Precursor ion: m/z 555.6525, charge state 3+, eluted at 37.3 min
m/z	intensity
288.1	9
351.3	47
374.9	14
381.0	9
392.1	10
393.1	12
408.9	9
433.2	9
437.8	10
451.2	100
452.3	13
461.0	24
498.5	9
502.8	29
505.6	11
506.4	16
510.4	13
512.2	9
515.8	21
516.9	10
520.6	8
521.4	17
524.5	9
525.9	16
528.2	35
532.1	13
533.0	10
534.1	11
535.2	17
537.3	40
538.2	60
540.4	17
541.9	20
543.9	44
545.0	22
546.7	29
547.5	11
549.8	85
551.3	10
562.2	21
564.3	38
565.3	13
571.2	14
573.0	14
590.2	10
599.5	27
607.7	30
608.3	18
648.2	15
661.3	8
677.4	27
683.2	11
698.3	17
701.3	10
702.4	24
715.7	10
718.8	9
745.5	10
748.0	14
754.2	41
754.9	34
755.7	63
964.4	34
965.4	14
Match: [+304.2071]-GAEVSTDHLK[+304.2071] (confident)
Calculated mass: 1663.9390 Da | Precursor mass error: -2.0 ppm | Matched intensity: 34% | Bond coverage: 7 of 9 | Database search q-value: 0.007 | Protein: Striated muscle preferentially expressed protein kinase (SPEG, Q15772) | Protein positions: 1860-1869 | Taxon: Homo sapiens | Neutral mass: 1663.936 Da | Order not shown by the fragments: G1-A2, T6-D7
Peak assignments:
  351.3 y3++
  374.9 b5++
  433.2 b2
  451.2 y1
  452.3 y1 13C
  502.8 y6++
  549.8 precursor-H2O+++
  551.3 b8++
  562.2 b3
  564.3 y2
  565.3 y2 13C
  607.7 b9++
  661.3 b4
  701.3 y3
  964.4 b7
  965.4 b7 13C

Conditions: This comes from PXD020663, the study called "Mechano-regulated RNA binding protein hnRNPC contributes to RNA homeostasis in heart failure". The sample was taken from Homo sapiens. The protease here was trypsin. Mass spectrometer Orbitrap Fusion Lumos, fragmentation CID. Fragment tolerance: 0.5 m/z.